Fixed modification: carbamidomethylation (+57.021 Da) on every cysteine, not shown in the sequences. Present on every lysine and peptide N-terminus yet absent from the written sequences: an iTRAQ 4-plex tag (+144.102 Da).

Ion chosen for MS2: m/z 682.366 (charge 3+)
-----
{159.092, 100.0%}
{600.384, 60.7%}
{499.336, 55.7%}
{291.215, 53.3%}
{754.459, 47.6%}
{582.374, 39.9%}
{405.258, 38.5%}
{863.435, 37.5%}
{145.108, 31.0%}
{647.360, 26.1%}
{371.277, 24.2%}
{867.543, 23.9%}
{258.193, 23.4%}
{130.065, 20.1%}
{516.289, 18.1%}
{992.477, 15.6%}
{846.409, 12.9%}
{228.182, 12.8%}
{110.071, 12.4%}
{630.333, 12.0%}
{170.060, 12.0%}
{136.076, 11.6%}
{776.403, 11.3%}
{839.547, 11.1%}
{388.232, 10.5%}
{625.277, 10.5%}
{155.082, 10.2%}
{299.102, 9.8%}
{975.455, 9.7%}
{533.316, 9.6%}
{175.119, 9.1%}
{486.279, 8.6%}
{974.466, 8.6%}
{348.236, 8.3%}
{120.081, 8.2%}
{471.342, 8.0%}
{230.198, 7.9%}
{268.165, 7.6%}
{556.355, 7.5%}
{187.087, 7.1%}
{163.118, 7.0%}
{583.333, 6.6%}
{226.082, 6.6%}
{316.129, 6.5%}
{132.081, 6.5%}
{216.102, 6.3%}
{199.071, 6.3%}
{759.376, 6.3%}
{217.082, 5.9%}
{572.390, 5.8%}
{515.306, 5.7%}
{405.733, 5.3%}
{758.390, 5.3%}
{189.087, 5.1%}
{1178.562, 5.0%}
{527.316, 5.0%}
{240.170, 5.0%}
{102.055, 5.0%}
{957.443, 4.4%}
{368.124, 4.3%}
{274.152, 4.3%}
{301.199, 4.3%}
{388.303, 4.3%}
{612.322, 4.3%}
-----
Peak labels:
- imm(W), 159.092
- b4, 600.384
- b3, 499.336
- y1, 291.215
- b6, 754.459
- b4-H2O, 582.374
- y2, 405.258
- y6, 863.435
- intact tag, 145.108
- y4, 647.360
- b2, 371.277
- b7, 867.543
- b1, 258.193
- y3-NH3, 516.289
- y7, 992.477
- y6-NH3, 846.409
- y4-NH3, 630.333
- y5, 776.403
- a7, 839.547
- y2-NH3, 388.232
- internal PG, 155.082
- y7-NH3, 975.455
- y3, 533.316
- y7-H2O, 974.466
- a3, 471.342
- a1, 230.198
- internal PGL, 268.165
- internal WE, 316.129
- internal ES-H2O, 199.071
- y5-NH3, 759.376
- internal ES, 217.082
- a4, 572.390
- y3-H2O, 515.306
- y5-H2O, 758.390
- internal ES-CO, 189.087
- y8, 1178.562
- imm(E), 102.055
Sequence: IIQTPGLWESENQNK (high)
PTMs: only the fixed ones
Formula: C85[13C]6H145N23[15N]2O28
Intensity explained: 78%
Source protein: Ras-related protein Rab-18 (Rab18, P35293)
Location: 169-183
Observed mass: 2044.076 Da

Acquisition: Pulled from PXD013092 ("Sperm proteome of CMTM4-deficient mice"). In terms of species, the sample is from Mus musculus. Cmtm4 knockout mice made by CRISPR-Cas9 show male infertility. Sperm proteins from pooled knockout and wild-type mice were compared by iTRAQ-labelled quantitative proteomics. Sample conditions: material: sperm; itraq mix: Cmtm4 knockout and wild type. Protease used: trypsin. Spectra from Q Exactive.